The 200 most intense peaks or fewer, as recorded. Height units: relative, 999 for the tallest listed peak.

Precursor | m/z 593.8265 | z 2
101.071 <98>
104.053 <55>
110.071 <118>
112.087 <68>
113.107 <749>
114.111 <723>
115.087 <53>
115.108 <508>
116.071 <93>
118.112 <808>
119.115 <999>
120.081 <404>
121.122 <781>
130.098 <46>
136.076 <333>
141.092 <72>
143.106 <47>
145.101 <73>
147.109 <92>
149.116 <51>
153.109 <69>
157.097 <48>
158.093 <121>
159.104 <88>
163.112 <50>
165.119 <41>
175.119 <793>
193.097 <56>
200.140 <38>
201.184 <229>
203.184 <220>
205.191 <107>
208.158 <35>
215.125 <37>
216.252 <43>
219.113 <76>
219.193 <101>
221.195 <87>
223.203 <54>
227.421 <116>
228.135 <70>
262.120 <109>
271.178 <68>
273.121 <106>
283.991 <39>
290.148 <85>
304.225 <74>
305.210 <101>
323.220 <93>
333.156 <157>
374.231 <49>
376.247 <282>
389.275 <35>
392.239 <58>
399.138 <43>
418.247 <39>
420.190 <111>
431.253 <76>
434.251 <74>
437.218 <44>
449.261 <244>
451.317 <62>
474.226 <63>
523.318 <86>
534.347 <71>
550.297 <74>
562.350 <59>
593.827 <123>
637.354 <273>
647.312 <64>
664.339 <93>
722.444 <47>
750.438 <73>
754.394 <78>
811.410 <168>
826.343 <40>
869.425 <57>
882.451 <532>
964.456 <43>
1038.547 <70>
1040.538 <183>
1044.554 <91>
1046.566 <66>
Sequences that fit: {"(+304.21)-AFNIFDR": "very high, 99%"}
Modifications: an iTRAQ 8-plex tag on the N-terminus
Calculated mass: 1185.6449 Da
Error: -5.4 ppm
Fragment annotation:
119.115	reporter ion
118.112	reporter ion
175.119	y(1)
121.122	reporter ion
113.107	reporter ion
114.111	reporter ion
115.108	reporter ion
376.247	b(1)
637.354	b(3)
811.410	y(6)
593.827	p^2
158.093	y(1)-NH3
420.190	y(3)-NH3
273.121	y(2)-NH3
305.210	whole tag
664.339	y(5)
523.318	b(2)
290.148	y(2)
550.297	y(4)
750.438	b(4)
112.087	Imm-R-NH3
647.312	y(5)-NH3
722.444	a(4)
437.218	y(3)

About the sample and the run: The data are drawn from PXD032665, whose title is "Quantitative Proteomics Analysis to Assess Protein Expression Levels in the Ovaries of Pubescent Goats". Taxonomy: Capra hircus. Digestion was done with trypsin. Acquired on Q Exactive HF.